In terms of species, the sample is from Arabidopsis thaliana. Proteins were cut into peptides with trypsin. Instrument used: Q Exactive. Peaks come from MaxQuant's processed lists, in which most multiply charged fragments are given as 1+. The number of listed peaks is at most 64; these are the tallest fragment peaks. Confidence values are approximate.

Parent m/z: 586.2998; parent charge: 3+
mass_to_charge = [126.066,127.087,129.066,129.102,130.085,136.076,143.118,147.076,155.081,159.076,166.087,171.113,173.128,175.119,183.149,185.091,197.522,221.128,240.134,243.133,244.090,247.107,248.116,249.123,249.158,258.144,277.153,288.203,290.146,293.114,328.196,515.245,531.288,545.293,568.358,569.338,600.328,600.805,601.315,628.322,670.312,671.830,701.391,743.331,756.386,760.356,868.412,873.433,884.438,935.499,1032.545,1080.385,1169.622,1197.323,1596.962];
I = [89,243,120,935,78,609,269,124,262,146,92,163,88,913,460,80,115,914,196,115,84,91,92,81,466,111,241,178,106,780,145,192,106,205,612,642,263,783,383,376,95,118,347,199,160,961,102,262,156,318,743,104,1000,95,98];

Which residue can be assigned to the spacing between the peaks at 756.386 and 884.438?
The difference is 128.052, which corresponds to glutamine (Q), residue mass 128.059.

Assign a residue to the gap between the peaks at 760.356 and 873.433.
A difference of 113.077 is observed; it matches leucine or isoleucine (L/I), residue mass 113.084.

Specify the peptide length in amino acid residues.
14 amino acid residues.

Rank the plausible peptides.
KEQEIQQLNENLDR [0.99]

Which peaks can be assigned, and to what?
175.119 is y1, 185.091 is b3-NH3 2+, 240.134 is b2-H2O, 249.123 is b4-H2O 2+, 258.144 is b2, 290.146 is y2, 515.245 is b4, 628.322 is b5, 743.331 is y6-NH3, 756.386 is b6, 760.356 is y6, 873.433 is y7, 884.438 is b7